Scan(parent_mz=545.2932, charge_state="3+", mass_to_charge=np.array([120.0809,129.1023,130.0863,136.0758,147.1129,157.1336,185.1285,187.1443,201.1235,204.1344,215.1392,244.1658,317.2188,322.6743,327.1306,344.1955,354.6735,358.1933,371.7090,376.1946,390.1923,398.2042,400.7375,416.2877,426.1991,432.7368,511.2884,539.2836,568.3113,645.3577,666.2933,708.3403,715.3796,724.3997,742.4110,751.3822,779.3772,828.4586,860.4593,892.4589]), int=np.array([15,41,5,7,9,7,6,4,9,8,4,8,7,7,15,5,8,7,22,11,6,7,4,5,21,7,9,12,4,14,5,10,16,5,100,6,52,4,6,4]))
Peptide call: FGKIDM[Oxidation]ALPGGDVIGK (very strong)
PTMs: oxidation on M6
Chemical formula: C73H120N18O22S
Calculated monoisotopic mass: 1632.8545 Da
Error: +2.0 ppm
Explained intensity: 79%
Observed mass: 1632.858 Da
Assignments:
  120.08 imm. F
  129.10 y1-H2O
  130.09 y1-NH3
  147.11 y1
  157.13 int. AL-CO
  185.13 int. AL
  204.13 y2
  317.22 y3
  327.13 int. PGGD
  354.67 b6++
  371.71 y8++
  390.19 b7++
  416.29 y4
  426.20 int. PGGDV
  539.28 int. PGGDVI
  645.36 y7
  708.34 b6
  715.38 b7-CH4SO
  724.40 y8-H2O
  742.41 y8
  751.38 a7
  779.38 b7
  828.46 b8-CH4SO
  892.46 b8

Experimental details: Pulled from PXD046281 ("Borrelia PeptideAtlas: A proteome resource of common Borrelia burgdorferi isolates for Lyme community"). The biological material was derived from Borreliella burgdorferi. The sample: run type: fraction series; strain: B31-5A4; extract: total proteome, high pH reversed-phase fractionation; fraction: fraction 7.